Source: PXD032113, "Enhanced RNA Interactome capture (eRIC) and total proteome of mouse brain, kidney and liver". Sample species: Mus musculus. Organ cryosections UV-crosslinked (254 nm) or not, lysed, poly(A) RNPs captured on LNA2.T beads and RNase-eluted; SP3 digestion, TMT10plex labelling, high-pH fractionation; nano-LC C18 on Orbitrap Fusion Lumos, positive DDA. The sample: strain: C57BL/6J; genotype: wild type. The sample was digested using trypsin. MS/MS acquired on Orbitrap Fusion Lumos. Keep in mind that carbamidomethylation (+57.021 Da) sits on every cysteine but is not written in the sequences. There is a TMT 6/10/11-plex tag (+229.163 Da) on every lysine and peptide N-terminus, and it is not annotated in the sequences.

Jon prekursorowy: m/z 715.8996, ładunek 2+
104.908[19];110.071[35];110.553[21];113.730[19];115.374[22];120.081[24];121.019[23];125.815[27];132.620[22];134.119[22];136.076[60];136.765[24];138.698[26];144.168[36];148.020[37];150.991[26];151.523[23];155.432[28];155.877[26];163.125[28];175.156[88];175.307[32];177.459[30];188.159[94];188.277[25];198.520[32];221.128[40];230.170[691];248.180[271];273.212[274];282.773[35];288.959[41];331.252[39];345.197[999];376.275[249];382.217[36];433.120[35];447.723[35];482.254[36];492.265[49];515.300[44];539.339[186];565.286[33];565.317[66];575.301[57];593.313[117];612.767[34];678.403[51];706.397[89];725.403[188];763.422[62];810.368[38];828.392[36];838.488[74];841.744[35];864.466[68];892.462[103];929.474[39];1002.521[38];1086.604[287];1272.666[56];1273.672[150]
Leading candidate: N[Deamidated]FTLGEYK
Assignment confidence: 99%
Runners-up: none
Modifications: deamidation on N1 | Chemical formula: C61[13C]8H105N11[15N]2O19 | Calculated monoisotopic mass: 1429.7859 Da | Mass error: -0.9 ppm | Bonds covered: 7 of 7 | Stretches of unproven order: none
Peak labels:
mz,ion
345.197,b1
230.170,whole tag
1086.604,y7
376.275,y1
725.403,y4
539.339,y2
593.313,b3
892.462,b6
706.397,b4
838.488,y5
864.466,a6
565.317,a3
763.422,b5
136.076,immonium Y
575.301,b3-H2O
678.403,a4
492.265,b2
120.081,immonium F